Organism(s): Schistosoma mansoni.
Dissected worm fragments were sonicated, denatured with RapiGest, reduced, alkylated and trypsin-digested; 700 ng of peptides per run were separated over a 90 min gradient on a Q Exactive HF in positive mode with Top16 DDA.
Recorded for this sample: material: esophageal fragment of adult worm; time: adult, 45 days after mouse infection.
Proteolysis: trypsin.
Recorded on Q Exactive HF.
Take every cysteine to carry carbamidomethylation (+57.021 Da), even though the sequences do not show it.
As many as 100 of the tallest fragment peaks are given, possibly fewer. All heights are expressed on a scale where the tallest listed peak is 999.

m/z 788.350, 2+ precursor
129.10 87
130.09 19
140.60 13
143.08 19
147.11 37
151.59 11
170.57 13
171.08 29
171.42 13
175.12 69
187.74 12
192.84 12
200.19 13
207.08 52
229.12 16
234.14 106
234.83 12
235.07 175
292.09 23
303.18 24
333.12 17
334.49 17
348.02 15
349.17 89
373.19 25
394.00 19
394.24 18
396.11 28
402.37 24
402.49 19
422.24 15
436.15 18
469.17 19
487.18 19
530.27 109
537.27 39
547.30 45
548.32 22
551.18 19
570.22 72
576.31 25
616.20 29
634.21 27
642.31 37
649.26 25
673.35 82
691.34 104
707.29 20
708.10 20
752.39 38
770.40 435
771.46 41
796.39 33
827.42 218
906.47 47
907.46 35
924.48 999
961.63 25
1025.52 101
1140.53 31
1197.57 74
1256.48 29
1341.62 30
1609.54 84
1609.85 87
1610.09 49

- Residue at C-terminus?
  It is lysine (K).

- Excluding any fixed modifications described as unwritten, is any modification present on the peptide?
  Yes - oxidation on M1.

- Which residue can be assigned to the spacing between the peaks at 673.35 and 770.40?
  Peak-to-peak difference 97.05; matches proline (P), residue mass 97.05.

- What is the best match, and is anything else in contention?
  M[+15.9949]SGSGDTPGPPNIDSK
Confidence: 0.99

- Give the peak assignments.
  129.10 -> y1-H2O | 130.09 -> y1-NH3 | 147.11 -> y1 | 171.08 -> b2-CH4SO | 207.08 -> a2 | 229.12 -> ID internal | 234.14 -> y2 | 235.07 -> b2 | 292.09 -> b3 | 349.17 -> y3 | 422.24 -> PPNI internal | 436.15 -> b5 | 487.18 -> b6-CH4SO | 537.27 -> PPNID internal | 551.18 -> b6 | 576.31 -> PGPPNI internal | 634.21 -> b7-H2O | 673.35 -> y6 | 752.39 -> y7-H2O | 770.40 -> y7 | 827.42 -> y8 | 906.47 -> y9-H2O | 907.46 -> y9-NH3 | 924.48 -> y9 | 1025.52 -> y10 | 1197.57 -> y12 | 1341.62 -> y14

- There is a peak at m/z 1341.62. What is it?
  Assignment for m/z 1341.62: y14, i.e. the last 14 residues (GSGDTPGPPNIDSK), charge 1+.